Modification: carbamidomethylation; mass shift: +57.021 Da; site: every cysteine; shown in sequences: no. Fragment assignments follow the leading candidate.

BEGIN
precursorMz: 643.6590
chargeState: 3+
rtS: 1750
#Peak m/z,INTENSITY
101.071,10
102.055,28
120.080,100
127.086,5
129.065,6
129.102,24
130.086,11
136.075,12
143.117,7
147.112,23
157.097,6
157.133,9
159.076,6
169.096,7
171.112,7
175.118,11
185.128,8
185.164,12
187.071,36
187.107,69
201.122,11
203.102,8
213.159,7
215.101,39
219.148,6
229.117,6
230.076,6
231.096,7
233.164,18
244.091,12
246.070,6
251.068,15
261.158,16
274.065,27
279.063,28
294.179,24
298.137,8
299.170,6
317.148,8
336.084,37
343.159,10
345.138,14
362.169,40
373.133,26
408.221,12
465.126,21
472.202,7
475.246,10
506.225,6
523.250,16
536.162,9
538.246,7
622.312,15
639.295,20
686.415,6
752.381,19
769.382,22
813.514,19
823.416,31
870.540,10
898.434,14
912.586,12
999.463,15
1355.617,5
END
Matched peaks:
147.112 → y1 +K
294.179 → y2 +F
408.221 → y3 +N
523.250 → y4 +D
622.312 → y5 +V
769.382 → y6 +F
999.463 → y8 +TE
215.101 → b2 +DV
362.169 → b3 +F
129.102 → y1-H2O
130.086 → y1-NH3
506.225 → y4-NH3
187.107 → a2
244.091 → internal GAD
343.159 → internal VGAD
102.055 → imm E
120.080 → imm F
Rank 1: DVFIVGADITEFVDNFK (high)
Chemical formula: C90H133N19O28
Mass error: -0.8 ppm
Cleavages seen: 9 of 16
Observed mass: 1927.955 Da

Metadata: Digested with trypsin. Instrument: Q Exactive HF; fragmentation: HCD.